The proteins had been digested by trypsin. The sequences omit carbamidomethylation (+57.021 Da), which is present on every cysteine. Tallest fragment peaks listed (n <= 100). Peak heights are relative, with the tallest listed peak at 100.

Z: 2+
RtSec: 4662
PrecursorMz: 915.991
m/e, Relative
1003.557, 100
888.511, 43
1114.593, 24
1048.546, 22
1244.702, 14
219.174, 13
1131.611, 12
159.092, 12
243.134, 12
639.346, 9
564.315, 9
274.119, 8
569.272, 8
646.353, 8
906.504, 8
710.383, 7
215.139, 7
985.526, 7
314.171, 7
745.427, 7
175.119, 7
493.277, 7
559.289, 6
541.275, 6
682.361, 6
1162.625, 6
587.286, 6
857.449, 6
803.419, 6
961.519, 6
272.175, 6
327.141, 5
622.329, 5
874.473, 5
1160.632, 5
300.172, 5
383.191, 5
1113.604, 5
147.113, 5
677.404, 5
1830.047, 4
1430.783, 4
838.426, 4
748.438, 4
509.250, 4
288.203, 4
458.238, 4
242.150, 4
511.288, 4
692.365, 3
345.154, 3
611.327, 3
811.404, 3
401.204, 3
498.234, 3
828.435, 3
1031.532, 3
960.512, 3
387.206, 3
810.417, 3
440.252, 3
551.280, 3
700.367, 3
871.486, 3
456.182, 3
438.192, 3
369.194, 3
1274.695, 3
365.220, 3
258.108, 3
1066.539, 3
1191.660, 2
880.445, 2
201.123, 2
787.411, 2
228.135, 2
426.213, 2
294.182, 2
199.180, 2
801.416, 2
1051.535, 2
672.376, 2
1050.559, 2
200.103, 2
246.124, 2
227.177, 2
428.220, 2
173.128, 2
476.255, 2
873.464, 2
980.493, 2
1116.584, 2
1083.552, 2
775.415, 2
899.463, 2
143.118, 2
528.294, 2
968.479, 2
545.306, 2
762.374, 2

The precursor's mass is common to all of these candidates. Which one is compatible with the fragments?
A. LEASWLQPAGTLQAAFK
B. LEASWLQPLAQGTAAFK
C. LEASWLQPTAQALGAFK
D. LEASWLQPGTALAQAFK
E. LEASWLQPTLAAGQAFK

The answer is D, LEASWLQPGTALAQAFK.

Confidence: secure, 99%
Peak assignments: 1003.557 y10 | 1114.593 y11-NH3 | 1244.702 y12 | 1131.611 y11 | 159.092 immonium W | 243.134 b2 | 564.315 y5 | 274.119 int SW | 569.272 b5-H2O | 906.504 y9 | 215.139 a2 | 314.171 b3 | 493.277 y4 | 559.289 a5 | 682.361 b6-H2O | 587.286 b5 | 272.175 int WL-CO | 300.172 int WL | 383.191 b4-H2O | 1113.604 y11-H2O | 147.113 y1 | 677.404 y6 | 1430.783 y13 | 748.438 y7 | 458.238 int ASWL | 242.150 int LQ | 511.288 int PGTALA | 345.154 int ASW | 811.404 b7-NH3 | 401.204 b4 | 828.435 b7 | 387.206 int SWL | 810.417 b7-H2O | 440.252 int PGTAL | 700.367 b6 | 369.194 int SWL-H2O | 365.220 y3 | 294.182 y2 | 672.376 a6 | 200.103 int AQ | 246.124 int SW-CO | 476.255 y4-NH3 | 1083.552 b10